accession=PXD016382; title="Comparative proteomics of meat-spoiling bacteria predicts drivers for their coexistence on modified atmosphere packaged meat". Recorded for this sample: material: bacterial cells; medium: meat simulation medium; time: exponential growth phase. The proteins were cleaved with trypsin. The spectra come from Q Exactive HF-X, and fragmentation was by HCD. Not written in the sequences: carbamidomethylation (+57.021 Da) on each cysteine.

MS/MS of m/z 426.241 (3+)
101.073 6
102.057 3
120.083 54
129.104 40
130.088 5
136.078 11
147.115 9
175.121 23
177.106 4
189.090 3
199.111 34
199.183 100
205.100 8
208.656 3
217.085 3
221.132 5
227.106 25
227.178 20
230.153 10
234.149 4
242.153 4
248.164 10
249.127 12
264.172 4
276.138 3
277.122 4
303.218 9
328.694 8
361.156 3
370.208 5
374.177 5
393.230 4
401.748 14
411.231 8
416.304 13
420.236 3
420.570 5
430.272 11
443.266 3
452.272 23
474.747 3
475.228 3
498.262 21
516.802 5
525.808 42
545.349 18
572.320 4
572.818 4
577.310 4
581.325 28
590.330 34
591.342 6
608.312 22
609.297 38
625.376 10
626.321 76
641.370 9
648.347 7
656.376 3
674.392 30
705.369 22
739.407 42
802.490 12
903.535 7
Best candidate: PEFTKEEIKR [99%]
PTMs: none
Formula: C57H93N15O18
Bonds covered: 9 of 9
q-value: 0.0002
From protein: Glutamine synthetase (glnA, A0AAW9JX88)
Protein positions: 2-11
Protein's organism: Carnobacterium maltaromaticum
Order not shown by the fragments: none
Fragment ions:
| m/z | ion |
|---|---|
| 120.083 | imm. F |
| 525.808 | y8++ |
| 199.111 | a2+ |
| 590.330 | y9++ |
| 674.392 | y5+ |
| 581.325 | y9-H2O++ |
| 227.106 | b2+ |
| 452.272 | y7++ |
| 175.121 | y1+ |
| 545.349 | y4+ |
| 401.748 | y6++ |
| 416.304 | y3+ |
| 802.490 | y6+ |
| 249.127 | internal FT |
| 230.153 | internal TK |
| 303.218 | y2+ |
| 328.694 | y5-H2O++ |
| 903.535 | y7+ |
| 420.570 | parent-NH3+++ |
| 221.132 | internal FT-CO |
| 516.802 | y8-H2O++ |
| 374.177 | b3+ |
| 264.172 | y4-H2O++ |
| 277.122 | internal EF |
| 393.230 | y6-NH3++ |
| 475.228 | b4+ |
| 208.656 | y3++ |
| 443.266 | y7-H2O++ |
| 656.376 | y5-H2O+ |
| 102.057 | imm. E |
| 420.236 | parent-H2O+++ |
Probable second peptide in the scan: FGAM[Oxidation]PVSK [z=2] - y1+ 147.115, b2+ 205.100, y2+ 234.149, b3+ 276.138, y4+ 430.272, y5+ 577.310, y6+ 648.347, y7+ 705.369